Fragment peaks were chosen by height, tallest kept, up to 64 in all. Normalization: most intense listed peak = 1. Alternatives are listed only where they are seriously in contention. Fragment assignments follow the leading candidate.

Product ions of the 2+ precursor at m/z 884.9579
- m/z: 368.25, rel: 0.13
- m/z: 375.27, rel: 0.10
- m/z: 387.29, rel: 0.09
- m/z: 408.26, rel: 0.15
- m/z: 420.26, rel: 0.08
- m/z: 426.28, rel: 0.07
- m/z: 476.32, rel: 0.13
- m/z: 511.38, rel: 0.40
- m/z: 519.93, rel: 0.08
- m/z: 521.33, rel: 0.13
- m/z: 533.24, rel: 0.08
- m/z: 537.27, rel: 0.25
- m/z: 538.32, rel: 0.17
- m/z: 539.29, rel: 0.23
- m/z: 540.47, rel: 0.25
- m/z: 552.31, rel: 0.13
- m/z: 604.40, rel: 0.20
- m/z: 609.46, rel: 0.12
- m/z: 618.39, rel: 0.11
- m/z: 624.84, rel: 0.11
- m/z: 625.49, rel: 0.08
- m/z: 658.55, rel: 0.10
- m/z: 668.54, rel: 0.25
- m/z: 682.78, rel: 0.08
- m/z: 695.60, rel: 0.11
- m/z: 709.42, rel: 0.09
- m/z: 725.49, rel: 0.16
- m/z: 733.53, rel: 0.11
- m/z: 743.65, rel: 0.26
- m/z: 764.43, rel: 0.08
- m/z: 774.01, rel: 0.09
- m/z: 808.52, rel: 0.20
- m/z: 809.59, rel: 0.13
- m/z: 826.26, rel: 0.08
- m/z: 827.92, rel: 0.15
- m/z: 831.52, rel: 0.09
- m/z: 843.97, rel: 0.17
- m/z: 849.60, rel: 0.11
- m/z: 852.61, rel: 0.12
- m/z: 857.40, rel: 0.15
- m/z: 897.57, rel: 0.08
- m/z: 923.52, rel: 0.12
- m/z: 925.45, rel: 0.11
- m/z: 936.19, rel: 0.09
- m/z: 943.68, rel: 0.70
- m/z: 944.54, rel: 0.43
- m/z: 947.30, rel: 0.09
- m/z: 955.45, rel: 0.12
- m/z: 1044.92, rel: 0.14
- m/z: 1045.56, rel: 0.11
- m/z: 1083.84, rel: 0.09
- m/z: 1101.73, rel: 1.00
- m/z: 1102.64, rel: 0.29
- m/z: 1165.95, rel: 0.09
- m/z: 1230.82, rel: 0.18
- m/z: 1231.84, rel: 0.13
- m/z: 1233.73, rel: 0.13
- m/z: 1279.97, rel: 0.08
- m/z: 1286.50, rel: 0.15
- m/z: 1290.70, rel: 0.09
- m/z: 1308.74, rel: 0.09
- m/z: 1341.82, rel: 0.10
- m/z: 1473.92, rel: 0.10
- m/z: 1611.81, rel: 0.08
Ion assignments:
* 604.40 = y5
* 733.53 = y6 +E
* 943.68 = y8 +PL
* 1044.92 = y9 +T
* 1101.73 = y10 +G
* 1230.82 = y11 +E
* 426.28 = b3 +[Gln->pyro-Glu]-QWK
* 539.29 = b4 +I
* 668.54 = b5 +E
* 725.49 = b6 +G
* 923.52 = b8 +TP
* 387.29 = y3-NH3
* 408.26 = b3-H2O
* 521.33 = b4-H2O
* 808.52 = b7-H2O
* 511.38 = a4
* 809.59 = b7-H2O isotope
* 944.54 = y8 isotope
* 1102.64 = y10 isotope
* 1231.84 = y11 isotope
Candidate peptides:
1. [Gln->pyro-Glu]-QWKIEGTPLETVQEK (99%)
Modified residues: cyclisation to pyroglutamate on the N-terminus
Calculated mass: 1767.9043 Da
Intensity explained: 50%
Bonds covered: 8 of 14
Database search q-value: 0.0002
Source protein: NADH dehydrogenase [ubiquinone] 1 beta subcomplex subunit 3 (NDUFB3, A0A8D0INK7)
Position in protein: 37-51
Taxon: Sus scrofa
Precursor neutral mass: 1767.901 Da

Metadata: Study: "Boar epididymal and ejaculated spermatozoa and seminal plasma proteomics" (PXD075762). Taxonomy: Sus scrofa domesticus. Sample conditions: strain: Pietrain; material: epididymal spermatozoa; health: mature fertile; fraction: gel band 18; extract: SDS extraction, SDS-PAGE in-gel tryptic digest. Proteolytic enzyme: trypsin. Mass spectrometer LTQ Orbitrap Velos, fragmentation CID. Low-resolution MS/MS; allow 0.5 m/z on fragment masses.